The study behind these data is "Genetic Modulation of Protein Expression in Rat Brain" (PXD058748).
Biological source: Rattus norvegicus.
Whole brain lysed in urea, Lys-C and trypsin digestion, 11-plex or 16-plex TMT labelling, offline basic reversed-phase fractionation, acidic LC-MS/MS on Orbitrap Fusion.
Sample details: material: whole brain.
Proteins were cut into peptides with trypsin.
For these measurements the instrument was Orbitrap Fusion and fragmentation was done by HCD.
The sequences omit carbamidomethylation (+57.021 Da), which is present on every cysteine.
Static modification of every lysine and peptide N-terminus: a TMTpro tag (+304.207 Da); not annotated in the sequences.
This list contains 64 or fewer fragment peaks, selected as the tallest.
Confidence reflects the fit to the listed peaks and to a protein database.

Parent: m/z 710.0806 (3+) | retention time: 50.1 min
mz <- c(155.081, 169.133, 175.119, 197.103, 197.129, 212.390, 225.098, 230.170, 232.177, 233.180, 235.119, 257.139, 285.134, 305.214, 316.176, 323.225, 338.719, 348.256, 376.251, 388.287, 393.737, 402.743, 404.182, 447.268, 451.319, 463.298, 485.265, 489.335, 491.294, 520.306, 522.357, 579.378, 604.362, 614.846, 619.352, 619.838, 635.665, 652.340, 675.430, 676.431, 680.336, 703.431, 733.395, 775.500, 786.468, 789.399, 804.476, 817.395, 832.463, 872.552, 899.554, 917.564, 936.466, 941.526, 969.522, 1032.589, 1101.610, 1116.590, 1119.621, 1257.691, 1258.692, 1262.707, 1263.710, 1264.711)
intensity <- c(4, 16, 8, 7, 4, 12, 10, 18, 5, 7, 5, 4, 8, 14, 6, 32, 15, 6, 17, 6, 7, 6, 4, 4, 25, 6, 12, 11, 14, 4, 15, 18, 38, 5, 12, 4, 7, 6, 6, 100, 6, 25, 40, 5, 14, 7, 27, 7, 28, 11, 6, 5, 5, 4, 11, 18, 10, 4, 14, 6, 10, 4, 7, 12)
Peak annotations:
| m/z | ion |
|---|---|
| 676.431 | y4 |
| 604.362 | b3 |
| 804.476 | b5 |
| 703.431 | b4 |
| 451.319 | y1 |
| 1032.589 | b7 |
| 579.378 | y3 |
| 376.251 | b1 |
| 169.133 | int(PV-CO) |
| 338.719 | y4++ |
| 522.357 | y2 |
| 1119.621 | b8 |
| 305.214 | intact tag |
| 786.468 | b5-H2O |
| 872.552 | y6 |
| 489.335 | b2 |
| 225.098 | int(SH) |
| 1101.610 | b8-H2O |
| 197.103 | int(SH-CO) |
| 899.554 | b6-H2O |
| 348.256 | a1 |
| 235.119 | int(HP) |
| 775.500 | y5 |
| 917.564 | b6 |
| 619.838 | b9-H2O++ |
| 155.081 | int(PG) |
| 197.129 | int(PV) |
Leading candidate: AIDVTIDSHPVPGAK (prob. 99%)
PTMs: only the fixed ones; Precursor mass error: +0.7 ppm; Share of listed intensity explained: 56%; Cleavages seen: 14 of 14; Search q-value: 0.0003; From protein: Sushi domain containing 5 (Predicted) (Susd5, A6I3N1); Location: 109-123; Species: Rattus norvegicus; Measured neutral mass: 2127.220 Da; Order not shown by the fragments: none